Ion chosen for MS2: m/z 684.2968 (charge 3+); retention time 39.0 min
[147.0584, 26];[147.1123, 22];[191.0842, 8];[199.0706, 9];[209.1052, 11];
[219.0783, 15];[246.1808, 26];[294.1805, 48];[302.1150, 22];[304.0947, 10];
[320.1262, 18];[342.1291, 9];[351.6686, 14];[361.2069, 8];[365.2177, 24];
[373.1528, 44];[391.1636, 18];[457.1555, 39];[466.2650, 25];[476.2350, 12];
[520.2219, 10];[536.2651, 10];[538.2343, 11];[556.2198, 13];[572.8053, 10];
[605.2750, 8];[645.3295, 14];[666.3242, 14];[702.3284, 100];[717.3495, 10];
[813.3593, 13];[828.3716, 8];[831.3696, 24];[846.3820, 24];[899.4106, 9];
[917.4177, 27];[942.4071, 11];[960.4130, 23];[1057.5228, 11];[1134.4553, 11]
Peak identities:
147.1123,y1
246.1808,y2
304.0947,int. C(+71.04)E
342.1291,int. PED
351.6686,y6²⁺
361.2069,y3
457.1555,int. PEDD
476.2350,y4
556.2198,int. PEDDV
605.2750,y5
702.3284,y6
813.3593,y7-H2O
828.3716,b8-H2O
831.3696,y7
846.3820,b8
899.4106,b9-H2O
917.4177,b9
942.4071,y8-H2O
960.4130,y8
1134.4553,y9
Sequence: AKTEESAEAC(+71.04)EEPEDDVK
Probability correct: 75%
Observed mass: 2049.869 Da

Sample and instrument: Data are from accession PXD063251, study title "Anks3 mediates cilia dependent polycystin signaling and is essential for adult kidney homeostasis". Sampled organism(s): Mus musculus. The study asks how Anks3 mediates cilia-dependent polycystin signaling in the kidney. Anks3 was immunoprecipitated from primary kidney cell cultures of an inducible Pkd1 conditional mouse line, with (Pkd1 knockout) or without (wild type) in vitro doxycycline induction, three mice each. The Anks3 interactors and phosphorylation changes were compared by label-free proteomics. Proteins were digested with trypsin. Measured on Q Exactive Plus.